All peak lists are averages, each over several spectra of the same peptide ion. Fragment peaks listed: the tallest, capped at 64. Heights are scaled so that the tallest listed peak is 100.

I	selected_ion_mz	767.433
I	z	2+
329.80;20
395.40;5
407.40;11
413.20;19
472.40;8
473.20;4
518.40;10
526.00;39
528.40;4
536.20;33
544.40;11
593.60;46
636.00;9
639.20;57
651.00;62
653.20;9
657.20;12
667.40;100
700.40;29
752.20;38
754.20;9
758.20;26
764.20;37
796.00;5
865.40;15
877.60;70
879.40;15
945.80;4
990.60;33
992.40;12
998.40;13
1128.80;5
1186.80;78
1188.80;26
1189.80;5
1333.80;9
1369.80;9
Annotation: y3+ (407.40), y4-H2O+ (518.40), y4+ (536.20), b5+ (544.40), y10++ (593.60), y5+ (651.00), b6+ (657.20), y11++ (667.40), precursor-H2O++ (758.20), y6+ (764.20), b8-H2O+ (865.40), y7+ (877.60), y8+ (990.60), b9+ (998.40), y10+ (1186.80), y11+ (1333.80), b12-H2O+ (1369.80)
Best hit: LSFPVILIDEM(+15.99)LK
Estimated confidence: 99%
Close rivals: n/a
Elemental formula: C72H120N14O20S; Backbone bonds with an ion: 8 of 12; Order not shown by the fragments: L1-S2, P4-V5, M11-K13

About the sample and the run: Biological source: Danio rerio. Which fragmentation method? CID. Fragment m/z values are accurate only to about 0.5.